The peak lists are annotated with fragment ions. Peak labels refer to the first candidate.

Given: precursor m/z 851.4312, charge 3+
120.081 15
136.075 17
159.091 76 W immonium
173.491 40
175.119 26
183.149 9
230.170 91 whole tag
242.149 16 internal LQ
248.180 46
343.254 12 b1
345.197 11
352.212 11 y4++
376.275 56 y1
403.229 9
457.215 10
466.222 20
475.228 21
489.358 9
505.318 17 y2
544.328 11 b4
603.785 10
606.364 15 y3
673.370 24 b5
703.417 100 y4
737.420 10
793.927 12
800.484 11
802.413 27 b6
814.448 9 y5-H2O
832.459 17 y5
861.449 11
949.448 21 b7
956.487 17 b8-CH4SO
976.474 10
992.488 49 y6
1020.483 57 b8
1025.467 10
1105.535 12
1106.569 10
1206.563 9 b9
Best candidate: [+229.1629]-IGGSEEM[+15.9949]AWLQIC[+57.0215]EPTEK[+229.1629]
Reliability: high, 99%
PTMs: a TMT 6/10/11-plex tag on the N-terminus, oxidation on M7, carbamidomethylation on C13 and a TMT 6/10/11-plex tag on K18; Calculated mass: 2551.2704 Da; Bonds covered: 13 of 17; Measured neutral mass: 2551.272 Da

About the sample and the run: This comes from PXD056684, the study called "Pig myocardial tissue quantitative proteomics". Sample organism: Sus scrofa domesticus. Protease for the digest: trypsin. Setup: Orbitrap Fusion, HCD.